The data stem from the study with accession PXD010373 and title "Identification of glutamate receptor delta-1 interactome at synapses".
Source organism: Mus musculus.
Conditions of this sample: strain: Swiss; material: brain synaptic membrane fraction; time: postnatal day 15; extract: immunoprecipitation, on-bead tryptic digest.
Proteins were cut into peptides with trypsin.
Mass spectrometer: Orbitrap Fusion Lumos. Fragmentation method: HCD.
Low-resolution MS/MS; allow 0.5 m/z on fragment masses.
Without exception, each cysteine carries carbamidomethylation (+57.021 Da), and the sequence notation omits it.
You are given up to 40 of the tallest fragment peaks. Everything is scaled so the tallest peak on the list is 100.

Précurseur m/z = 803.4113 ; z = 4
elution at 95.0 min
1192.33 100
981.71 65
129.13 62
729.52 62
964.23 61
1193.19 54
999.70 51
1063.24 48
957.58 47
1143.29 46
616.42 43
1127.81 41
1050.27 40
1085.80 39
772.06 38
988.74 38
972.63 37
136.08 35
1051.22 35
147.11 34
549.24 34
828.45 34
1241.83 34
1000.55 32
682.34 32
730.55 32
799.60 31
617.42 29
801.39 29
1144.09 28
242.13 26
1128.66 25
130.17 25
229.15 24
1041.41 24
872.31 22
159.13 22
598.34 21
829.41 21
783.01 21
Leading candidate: KIPDNNPFDATAGYRSLTYEEVLQELVK (high)
PTMs: none
Formula: C144H224N36O47
Calculated mass: 3209.6245 Da
Mass error: -2.6 ppm
Cleavages seen: 14 of 27
Protein match: Rab11 family-interacting protein 2 (Rab11fip2, G3XA57)
Protein positions: 435-462
Organism: Mus musculus
Peaks accounted for: 147.11: y1, 616.42: y5, 729.52: y6, 828.45: y7, 957.58: y8, 964.23: y16(2+), 999.70: y17(2+), 1050.27: y18(2+), 1085.80: y19(2+), 1143.29: y20(2+), 242.13: b2, 682.34: b6, 981.71: b18(2+), 1063.24: b19(2+), 1127.81: b20(2+), 1192.33: b21(2+), 1241.83: b22(2+), 129.13: y1-H2O, 229.15: y2-NH3, 598.34: y5-H2O, 972.63: b18-H2O(2+), 1041.41: b9 or y18-H2O(2+), 136.08: immonium Y, 730.55: y6 M+1, 829.41: y7 M+1